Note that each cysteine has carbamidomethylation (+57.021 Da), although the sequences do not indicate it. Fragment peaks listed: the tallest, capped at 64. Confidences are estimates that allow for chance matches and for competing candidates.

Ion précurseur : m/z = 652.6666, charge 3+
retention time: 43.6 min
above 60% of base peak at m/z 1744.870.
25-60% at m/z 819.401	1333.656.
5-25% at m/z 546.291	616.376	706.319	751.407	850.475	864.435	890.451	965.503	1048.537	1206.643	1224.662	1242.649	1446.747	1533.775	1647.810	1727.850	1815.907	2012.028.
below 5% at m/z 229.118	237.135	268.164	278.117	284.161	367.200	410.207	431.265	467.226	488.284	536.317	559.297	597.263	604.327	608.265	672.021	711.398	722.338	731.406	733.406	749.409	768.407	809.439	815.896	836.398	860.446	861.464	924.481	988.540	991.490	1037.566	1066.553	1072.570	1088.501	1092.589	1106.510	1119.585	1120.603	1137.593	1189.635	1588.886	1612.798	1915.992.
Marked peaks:
- 237.14: b2
- 367.20: b8-H2O²⁺
- 410.21: y7²⁺
- 431.27: y4
- 536.32: b5
- 546.29: y5
- 706.32: y6
- 733.41: b8-H2O
- 751.41: b8
- 819.40: y7
- 850.48: b9
- 860.45: y17²⁺
- 890.45: y8
- 965.50: b10
- 991.49: y9
- 1048.54: b11-H2O
- 1066.55: b11
- 1088.50: y10-H2O
- 1106.51: y10
- 1119.59: b12-H2O
- 1137.59: b12
- 1533.78: y15
Matches:
#1 VHSVITGGVDTAICDGNIK, probability 0.99
PTMs: only the fixed ones; Precursor mass error: -0.1 ppm; Intensity explained: 33%; Neutral mass: 1954.978 Da; Residues the ladder does not order: V1-H2, S3-V4, T6-G8, G16-K19
Apparently also in the isolation window: QGLNATKVEITSPVAPNSISEEKEDKLAER/5 at m/z 651.54, with y4 488.28, y5 616.38, y6 731.41, y8 988.54, y11 1333.66, y12 1446.75, y14 1647.81, y15 1744.87, y16 1815.91, y18 2012.03

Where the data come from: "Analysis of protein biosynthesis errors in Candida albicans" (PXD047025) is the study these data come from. This one is from Candida albicans. Conditions of this sample: strain: T0; genotype: wild type; material: cells; medium: YPD; time: exponential phase (OD 1.0-1.5). Proteins were cut into peptides with trypsin. The instrument was Q Exactive.